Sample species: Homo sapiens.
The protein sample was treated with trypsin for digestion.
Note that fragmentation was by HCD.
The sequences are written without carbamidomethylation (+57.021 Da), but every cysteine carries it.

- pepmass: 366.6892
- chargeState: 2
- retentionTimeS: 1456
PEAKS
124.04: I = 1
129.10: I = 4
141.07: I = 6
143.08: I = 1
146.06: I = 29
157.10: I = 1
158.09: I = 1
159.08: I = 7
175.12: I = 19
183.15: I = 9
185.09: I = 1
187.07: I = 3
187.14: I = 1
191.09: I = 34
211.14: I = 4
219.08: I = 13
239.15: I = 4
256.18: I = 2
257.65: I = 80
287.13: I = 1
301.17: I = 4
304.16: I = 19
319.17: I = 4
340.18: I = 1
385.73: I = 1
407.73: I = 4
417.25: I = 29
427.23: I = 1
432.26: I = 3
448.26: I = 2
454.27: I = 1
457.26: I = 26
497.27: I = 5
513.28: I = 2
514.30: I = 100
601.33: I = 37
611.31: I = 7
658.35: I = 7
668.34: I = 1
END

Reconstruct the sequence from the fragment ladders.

The precursor is at m/z 366.6892, its charge is 2+, and its neutral mass is 731.364 Da.

y-ion series, C-terminus onward, starting at 19.018 (water plus a proton):
y1 175.12: +156.10 = R
y2 304.16: +129.04 = E
y3 417.25: +113.09 = L/I
y4 514.30: +97.05 = P
y5 601.33: +87.03 = S
Last y ion to MH+: 131.04 = M

Peptide match MSPIER; calc. mass 731.364 Da. The mass differences alone cannot distinguish L from I.

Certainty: 0.99
Ion assignments: int SP-CO at 157.10 | y1-NH3 at 158.09 | y1 at 175.12 | int PI-CO at 183.15 | int SP at 185.09 | a2 at 191.09 | int PI at 211.14 | b2 at 219.08 | y4++ at 257.65 | y2-NH3 at 287.13 | y5++ at 301.17 | y2 at 304.16 | int PIE at 340.18 | y3 at 417.25 | y4-NH3 at 497.27 | y4 at 514.30 | y5 at 601.33